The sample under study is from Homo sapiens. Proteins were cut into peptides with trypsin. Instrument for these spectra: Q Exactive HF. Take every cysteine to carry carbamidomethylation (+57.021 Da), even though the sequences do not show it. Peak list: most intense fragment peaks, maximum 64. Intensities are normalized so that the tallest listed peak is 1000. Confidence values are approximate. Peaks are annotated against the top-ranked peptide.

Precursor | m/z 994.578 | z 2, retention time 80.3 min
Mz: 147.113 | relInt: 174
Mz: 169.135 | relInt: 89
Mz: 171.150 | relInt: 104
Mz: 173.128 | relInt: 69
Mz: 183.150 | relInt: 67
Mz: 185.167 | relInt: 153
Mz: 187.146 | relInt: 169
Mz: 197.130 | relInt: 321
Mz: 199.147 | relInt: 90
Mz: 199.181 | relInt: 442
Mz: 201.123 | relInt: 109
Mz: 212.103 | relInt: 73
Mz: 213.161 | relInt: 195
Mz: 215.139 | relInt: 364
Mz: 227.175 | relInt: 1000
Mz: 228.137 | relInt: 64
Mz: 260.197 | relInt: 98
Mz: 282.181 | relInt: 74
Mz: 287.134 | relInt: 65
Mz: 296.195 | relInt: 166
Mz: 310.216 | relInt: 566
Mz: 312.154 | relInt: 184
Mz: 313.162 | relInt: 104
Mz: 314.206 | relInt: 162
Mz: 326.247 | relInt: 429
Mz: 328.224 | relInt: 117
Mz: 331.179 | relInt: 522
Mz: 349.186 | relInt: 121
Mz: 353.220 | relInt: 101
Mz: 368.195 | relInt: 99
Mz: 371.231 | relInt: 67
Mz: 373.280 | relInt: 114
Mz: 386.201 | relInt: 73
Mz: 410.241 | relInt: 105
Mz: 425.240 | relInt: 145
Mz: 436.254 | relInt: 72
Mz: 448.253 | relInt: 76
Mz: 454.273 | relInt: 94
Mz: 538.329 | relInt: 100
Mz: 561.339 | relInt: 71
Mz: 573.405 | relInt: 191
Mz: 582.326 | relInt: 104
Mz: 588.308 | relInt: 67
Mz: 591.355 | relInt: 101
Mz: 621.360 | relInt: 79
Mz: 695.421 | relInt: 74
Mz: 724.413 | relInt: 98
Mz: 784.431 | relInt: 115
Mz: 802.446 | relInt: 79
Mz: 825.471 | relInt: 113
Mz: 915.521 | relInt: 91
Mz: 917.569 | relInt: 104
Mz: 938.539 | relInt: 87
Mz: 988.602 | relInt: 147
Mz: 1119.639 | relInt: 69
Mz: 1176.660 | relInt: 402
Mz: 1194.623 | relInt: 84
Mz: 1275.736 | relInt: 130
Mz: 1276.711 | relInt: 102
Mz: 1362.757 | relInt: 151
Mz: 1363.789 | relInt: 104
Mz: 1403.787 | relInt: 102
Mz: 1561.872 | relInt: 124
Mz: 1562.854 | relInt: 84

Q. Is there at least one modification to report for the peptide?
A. No reportable modification.

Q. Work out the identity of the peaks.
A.
* 147.113 = y1
* 260.197 = y2
* 373.280 = y3
* 573.405 = y5
* 917.569 = y8
* 988.602 = y9
* 1119.639 = y10
* 1176.660 = y11
* 1275.736 = y12
* 1403.787 = y14
* 1561.872 = y16
* 215.139 = b2
* 328.224 = b3
* 197.130 = b2-18
* 310.216 = b3-18
* 695.421 = b8-18
* 187.146 = a2
* 228.137 = GAV internal
* 371.231 = TIVG internal

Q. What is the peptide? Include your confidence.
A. ITIVGTGAVGMACAISILLK (fairly confident, 90%)

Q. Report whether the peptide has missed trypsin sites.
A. Missed sites: 0.

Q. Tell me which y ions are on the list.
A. y1, y2, y3, y5, y8, y9, y10, y11, y12, y14 and y16.

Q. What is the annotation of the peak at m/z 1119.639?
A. mz=1119.639; ion=y10; description=the last 10 residues (MACAISILLK), charge 1+

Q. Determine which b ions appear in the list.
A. b2 and b3.